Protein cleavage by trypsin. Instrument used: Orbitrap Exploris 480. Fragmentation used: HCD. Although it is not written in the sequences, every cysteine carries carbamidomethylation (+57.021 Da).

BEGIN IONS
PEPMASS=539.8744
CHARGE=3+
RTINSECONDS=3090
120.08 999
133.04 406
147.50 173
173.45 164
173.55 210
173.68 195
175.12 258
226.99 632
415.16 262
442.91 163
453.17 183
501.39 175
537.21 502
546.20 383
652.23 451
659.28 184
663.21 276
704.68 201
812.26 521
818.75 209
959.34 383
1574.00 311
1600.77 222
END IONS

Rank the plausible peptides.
{"NADNMLFCDSCDR": "high"}

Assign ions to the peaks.
120.08 (Imm-F) | 133.04 (Imm-C(cam)) | 175.12 (y1) | 415.16 (b4) | 537.21 (y4) | 546.20 (b5) | 652.23 (y5) | 659.28 (b6) | 812.26 (y6) | 959.34 (y7)

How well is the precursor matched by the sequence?
m/z (calc) = 539.8745; error = -0.2 ppm.

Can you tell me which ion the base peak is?
The m/z 120.08 peak is Imm-F, meaning the immonium ion of phenylalanine.

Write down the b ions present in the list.
b4, b5 and b6.

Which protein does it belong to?
Histone acetyltransferase KAT6A (KAT6A, Q92794), residues 274 to 286; it is shared, with other genes numbering 1.